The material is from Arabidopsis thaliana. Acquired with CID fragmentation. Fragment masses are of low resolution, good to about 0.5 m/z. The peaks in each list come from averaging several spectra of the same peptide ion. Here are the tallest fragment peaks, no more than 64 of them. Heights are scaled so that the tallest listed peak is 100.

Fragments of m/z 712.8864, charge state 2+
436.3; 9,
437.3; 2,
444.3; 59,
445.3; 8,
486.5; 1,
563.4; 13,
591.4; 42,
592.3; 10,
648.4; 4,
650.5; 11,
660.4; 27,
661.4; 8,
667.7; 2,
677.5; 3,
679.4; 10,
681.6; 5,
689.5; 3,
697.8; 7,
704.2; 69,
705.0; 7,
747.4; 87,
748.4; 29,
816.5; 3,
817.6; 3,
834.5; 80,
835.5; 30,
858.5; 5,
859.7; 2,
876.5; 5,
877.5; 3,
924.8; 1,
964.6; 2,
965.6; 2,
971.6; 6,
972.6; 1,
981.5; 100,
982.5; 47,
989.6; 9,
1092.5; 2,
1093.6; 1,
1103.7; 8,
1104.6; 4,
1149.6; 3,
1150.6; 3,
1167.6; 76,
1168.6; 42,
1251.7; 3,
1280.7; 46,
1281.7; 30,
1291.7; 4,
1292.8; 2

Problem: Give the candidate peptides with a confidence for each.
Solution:
- [iTRAQ4plex]-LGEFSPTINFR, 99%

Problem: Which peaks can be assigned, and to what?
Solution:
  436.3 y3
  437.3 y3 isotope
  444.3 b3
  445.3 b3 isotope
  563.4 a4
  591.4 b4
  592.3 b4 isotope
  650.5 y5
  660.4 b5-18
  661.4 b5-18 isotope
  704.2 parent-18(2+)
  747.4 y6
  748.4 y6 isotope
  816.5 y7-18
  834.5 y7
  835.5 y7 isotope
  858.5 b7-18
  859.7 b7-18 isotope
  876.5 b7
  877.5 b7 isotope
  971.6 b8-18
  972.6 b8-18 isotope
  981.5 y8
  982.5 y8 isotope
  989.6 b8
  1092.5 y9-18
  1103.7 b9
  1104.6 b9 isotope
  1149.6 y10-18
  1150.6 y10-17
  1167.6 y10
  1168.6 y10 isotope

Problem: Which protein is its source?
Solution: Small ribosomal subunit protein uS19c (rps19, P56808), residues 71 to 81.

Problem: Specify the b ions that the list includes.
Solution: b3, b4, b7, b8 and b9.